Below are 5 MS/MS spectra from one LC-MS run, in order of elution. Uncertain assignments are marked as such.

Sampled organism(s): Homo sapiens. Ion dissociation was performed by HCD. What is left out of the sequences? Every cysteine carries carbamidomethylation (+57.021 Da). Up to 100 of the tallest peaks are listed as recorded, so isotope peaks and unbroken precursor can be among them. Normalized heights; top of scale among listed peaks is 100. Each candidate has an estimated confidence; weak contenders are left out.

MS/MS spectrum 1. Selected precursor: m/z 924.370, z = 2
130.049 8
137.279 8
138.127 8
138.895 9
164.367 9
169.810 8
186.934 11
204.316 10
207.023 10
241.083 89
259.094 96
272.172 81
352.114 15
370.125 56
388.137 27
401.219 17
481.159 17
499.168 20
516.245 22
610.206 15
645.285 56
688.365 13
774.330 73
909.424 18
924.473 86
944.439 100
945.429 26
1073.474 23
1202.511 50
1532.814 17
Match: EEEEEEEGLEEDEPR
Match confidence: 0.99
Fragment assignments: 944.44 y8, 259.09 b2, 241.08 b2-H2O, 272.17 y2, 774.33 y6, 370.13 b3-H2O, 645.29 y5, 1202.51 y10, 388.14 b3, 1073.47 y9, 516.25 y4, 499.17 b4-H2O, 401.22 y3

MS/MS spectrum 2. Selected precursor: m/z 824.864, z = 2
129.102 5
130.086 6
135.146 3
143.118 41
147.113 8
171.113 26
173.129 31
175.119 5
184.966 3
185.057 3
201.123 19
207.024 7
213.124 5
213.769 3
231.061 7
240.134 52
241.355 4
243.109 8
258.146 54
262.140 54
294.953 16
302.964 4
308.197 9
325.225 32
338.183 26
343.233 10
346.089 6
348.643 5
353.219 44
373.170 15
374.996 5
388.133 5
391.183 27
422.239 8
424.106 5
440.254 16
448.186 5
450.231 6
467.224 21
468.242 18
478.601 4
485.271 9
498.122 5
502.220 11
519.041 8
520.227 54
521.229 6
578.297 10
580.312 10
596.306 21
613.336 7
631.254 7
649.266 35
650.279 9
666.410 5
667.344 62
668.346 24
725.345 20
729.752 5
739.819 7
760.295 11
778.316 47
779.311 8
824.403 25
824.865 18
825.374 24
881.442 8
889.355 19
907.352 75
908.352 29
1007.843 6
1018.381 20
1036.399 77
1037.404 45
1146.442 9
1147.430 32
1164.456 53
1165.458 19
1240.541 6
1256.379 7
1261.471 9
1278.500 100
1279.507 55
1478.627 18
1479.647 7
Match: GLSLNQEEEEEEDK
Match confidence: 0.99
Fragment assignments: 1278.50 y10, 1036.40 y8, 907.35 y7, 1279.51 y10 13C, 258.15 b3, 520.23 y4, 262.14 y2, 1164.46 y9, 240.13 b3-H2O, 778.32 y6, 1037.40 y8 13C, 353.22 b4-H2O, 143.12 a2, 649.27 y5, 1147.43 y9-NH3, 173.13 LS-CO internal, 908.35 y7 13C, 391.18 y3, 171.11 b2, 825.37 parent^2+ 13C, 596.31 b6-NH3, 1018.38 y8-H2O, 725.35 b7-NH3, 889.36 y7-H2O, 201.12 LS internal, 1165.46 y9 13C, 824.87 parent^2+, 468.24 b5-NH3, 1478.63 y12, 373.17 y3-H2O, 502.22 y4-H2O, 760.30 y6-H2O, 1261.47 y10-NH3, 1146.44 y9-H2O, 485.27 b5, 147.11 y1, 243.11 NQ internal, 739.82 y12^2+, 613.34 b6, 631.25 y5-H2O, 130.09 y1-NH3, 1240.54 b11-H2O, 521.23 y4 13C, 388.13 EEE internal, 129.10 y1-H2O

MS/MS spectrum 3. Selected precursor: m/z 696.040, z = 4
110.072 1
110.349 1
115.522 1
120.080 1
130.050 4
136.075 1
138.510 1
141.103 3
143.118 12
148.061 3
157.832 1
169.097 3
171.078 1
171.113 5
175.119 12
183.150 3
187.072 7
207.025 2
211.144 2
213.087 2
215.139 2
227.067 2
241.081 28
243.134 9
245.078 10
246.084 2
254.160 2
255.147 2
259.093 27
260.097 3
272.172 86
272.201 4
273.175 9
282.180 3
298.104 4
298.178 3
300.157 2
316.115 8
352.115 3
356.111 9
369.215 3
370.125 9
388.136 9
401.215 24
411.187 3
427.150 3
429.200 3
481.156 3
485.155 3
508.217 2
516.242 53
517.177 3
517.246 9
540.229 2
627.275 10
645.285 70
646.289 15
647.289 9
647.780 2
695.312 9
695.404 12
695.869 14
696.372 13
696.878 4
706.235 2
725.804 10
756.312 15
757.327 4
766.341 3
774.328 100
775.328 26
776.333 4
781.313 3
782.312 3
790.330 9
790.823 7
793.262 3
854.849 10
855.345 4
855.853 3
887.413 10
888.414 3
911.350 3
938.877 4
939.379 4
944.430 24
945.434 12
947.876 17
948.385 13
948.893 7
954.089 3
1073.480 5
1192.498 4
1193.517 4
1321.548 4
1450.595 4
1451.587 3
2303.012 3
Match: APLSPDHSEEEEEEEEGLEEDEPR
Match confidence: 0.99
Fragment assignments: 774.33 y6, 272.17 y2, 645.29 y5, 516.24 y4, 241.08 EE-H2O internal, 259.09 EE internal, 775.33 y6 13C, 401.22 y3, 944.43 y8, 947.88 b17^2+, 646.29 y5 13C, 756.31 y6-H2O, 948.39 b17^2+ 13C, 143.12 GL-CO internal, 175.12 y1, 945.43 y8 13C, 887.41 y7, 627.28 y5-H2O, 245.08 ED internal, 854.85 b15^2+, 725.80 b13^2+, 243.13 LE internal, 388.14 EEE internal, 273.18 y2 13C, 517.25 y4 13C, 647.29 y5 13C2, 370.13 EEE-H2O internal, 790.33 b14^2+, 316.12 EEG internal, 187.07 EG internal, 948.89 b17^2+ 13C2, 171.11 GL internal, 1073.48 y9, 855.35 b15^2+ 13C, 938.88 b17-H2O^2+, 298.10 EEG-H2O internal, 939.38 b17-H2O^2+ 13C, 776.33 y6 13C2, 1450.60 b13, 1321.55 b12, 1192.50 b11, 183.15 PL-CO internal, 781.31 b14-H2O^2+, 517.18 EEEE internal, 369.22 b4, 855.85 b15^2+ 13C2, 1451.59 b13 13C, 141.10 a2, 888.41 y7 13C, 298.18 PLS internal, 260.10 EE internal 13C, 282.18 b3, 169.10 b2, 429.20 EEGL internal, 213.09 PD internal, 255.15 y2-NH3, 211.14 PL internal, 300.16 EGL internal, 227.07 ED-H2O internal, 254.16 y2-H2O, 215.14 LE-CO internal, 110.07 immonium H

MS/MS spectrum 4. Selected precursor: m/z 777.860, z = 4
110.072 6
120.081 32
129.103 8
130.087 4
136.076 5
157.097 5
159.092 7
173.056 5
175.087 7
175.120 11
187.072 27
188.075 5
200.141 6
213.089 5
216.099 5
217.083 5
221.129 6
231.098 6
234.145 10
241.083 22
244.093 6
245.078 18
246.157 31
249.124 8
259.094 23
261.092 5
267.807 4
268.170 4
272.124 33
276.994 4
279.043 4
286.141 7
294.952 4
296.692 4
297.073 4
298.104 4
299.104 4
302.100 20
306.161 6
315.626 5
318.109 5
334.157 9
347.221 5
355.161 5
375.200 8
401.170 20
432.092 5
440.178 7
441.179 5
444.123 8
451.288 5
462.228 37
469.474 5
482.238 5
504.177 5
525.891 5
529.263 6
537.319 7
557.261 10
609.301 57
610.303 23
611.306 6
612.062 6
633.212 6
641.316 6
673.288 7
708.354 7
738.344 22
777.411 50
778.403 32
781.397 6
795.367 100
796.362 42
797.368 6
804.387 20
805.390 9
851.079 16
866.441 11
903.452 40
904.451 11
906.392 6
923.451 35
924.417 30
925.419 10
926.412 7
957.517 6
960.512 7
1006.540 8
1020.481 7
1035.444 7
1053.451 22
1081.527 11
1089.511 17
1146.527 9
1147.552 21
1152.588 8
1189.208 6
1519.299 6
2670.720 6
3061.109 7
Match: LM[+15.9949]YAKRAFVHWYVGEGMEEGEFSEAR
Match confidence: 0.45
Runners-up: LMYAKRAFVHWYVGEGM[+15.9949]EEGEFSEAR 0.45
Fragment assignments for the leading candidate: 795.37 y7, 609.30 y5, 462.23 y4, 120.08 immonium F, 246.16 y2, 610.30 y5 13C, 1053.45 y9, 738.34 y6, 175.12 y1, 375.20 y3, 159.09 immonium W, 286.14 VGE internal, 1035.44 y9-H2O, 906.39 y8-H2O, 611.31 y5 13C2, 244.09 GEG internal, 110.07 immonium H, 136.08 immonium Y

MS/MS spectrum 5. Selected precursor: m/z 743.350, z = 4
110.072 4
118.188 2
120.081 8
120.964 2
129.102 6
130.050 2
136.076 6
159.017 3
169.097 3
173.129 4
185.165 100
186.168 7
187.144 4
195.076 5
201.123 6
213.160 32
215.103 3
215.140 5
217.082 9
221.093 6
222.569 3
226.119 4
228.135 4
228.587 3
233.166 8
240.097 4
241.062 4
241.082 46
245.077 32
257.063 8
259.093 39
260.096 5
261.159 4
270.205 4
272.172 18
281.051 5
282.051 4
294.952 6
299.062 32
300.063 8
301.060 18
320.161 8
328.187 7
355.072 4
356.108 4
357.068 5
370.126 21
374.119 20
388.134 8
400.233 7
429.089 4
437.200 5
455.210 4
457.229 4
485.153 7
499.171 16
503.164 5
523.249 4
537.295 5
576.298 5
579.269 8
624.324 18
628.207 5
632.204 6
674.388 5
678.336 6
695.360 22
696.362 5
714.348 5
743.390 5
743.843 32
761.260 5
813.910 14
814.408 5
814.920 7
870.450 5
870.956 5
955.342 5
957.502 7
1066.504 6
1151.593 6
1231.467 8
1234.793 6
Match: LVDEEEEEEEITVQFGHYVASHQPR
Match confidence: 0.99
Fragment assignments: 185.17 a2, 213.16 b2, 695.36 y6, 370.13 EEE-H2O internal, 374.12 DEE internal, 624.32 y5, 272.17 y2, 813.91 y14^2+, 388.13 EEE internal, 120.08 immonium F, 1231.47 b10, 186.17 a2 13C, 328.19 b3, 400.23 y3, 957.50 y8, 136.08 immonium Y, 1151.59 y10, 678.34 y6-NH3, 537.30 y4, 576.30 y10^2+, 814.41 y14^2+ 13C, 503.16 DEEE internal, 870.45 y15^2+, 870.96 y15^2+ 13C, 696.36 y6 13C, 356.11 DEE-H2O internal, 457.23 b4, 110.07 immonium H